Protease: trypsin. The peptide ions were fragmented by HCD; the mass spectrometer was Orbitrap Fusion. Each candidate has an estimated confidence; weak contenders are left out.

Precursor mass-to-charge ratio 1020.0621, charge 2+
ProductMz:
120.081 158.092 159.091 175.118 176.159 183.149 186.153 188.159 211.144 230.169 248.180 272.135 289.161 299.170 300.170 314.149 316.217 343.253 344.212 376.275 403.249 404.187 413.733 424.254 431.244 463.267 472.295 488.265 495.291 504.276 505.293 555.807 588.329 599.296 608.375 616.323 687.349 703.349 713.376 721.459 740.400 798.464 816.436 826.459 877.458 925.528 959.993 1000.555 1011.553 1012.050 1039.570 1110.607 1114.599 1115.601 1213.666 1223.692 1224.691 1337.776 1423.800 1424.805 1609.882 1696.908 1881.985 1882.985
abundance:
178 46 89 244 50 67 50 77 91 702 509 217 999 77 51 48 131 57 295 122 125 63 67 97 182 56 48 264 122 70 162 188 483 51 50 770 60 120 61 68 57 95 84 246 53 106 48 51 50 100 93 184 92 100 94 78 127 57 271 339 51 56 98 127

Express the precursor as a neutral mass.
Result 2038.110 Da; calc: (m/z − 1.00728) × 2.

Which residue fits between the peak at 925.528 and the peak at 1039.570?
Observed difference: 114.042. Matching residue: asparagine (N). Residue mass: 114.043.

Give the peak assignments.
y1: 175.118
y2: 289.161
y3: 404.187
y5: 703.349
y6: 816.436
y8: 1000.555
y9: 1114.599
y10: 1213.666
y12: 1423.800
b1: 344.212
b2: 431.244
b3: 488.265
b4: 616.323
b5: 713.376
b6: 826.459
b7: 925.528
b8: 1039.570
b9: 1110.607
b10: 1223.692
y1-NH3: 158.092
y2-NH3: 272.135
b4-NH3: 599.296
a1: 316.217
a2: 403.249
a4: 588.329
a6: 798.464
p-NH3++: 1011.553
int. PL-CO: 183.149
int. PL: 211.144
int. NAI: 299.170
int. IW: 300.170
int. PLVN: 424.254
int. PLVNA: 495.291
int. PLVNAI: 608.375
immonium W: 159.091
whole tag: 230.169
p-NH3++ isotope: 1012.050
y9 isotope: 1115.601
y12 isotope: 1424.805

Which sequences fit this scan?
[TMT6plex]-NSGQPLVNAIIWLDNR
Confidence: 99%

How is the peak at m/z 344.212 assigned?
The identity of the m/z 344.212 peak is b1: the first residue (N), charge 1+.

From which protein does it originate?
glycerol kinase (Gk1, Q9W0U0), residues 110 to 125.

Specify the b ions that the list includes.
b1, b2, b3, b4, b5, b6, b7, b8, b9 and b10.

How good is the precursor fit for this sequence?
Calculated m/z 1020.0654 implies an error of -3.2 ppm.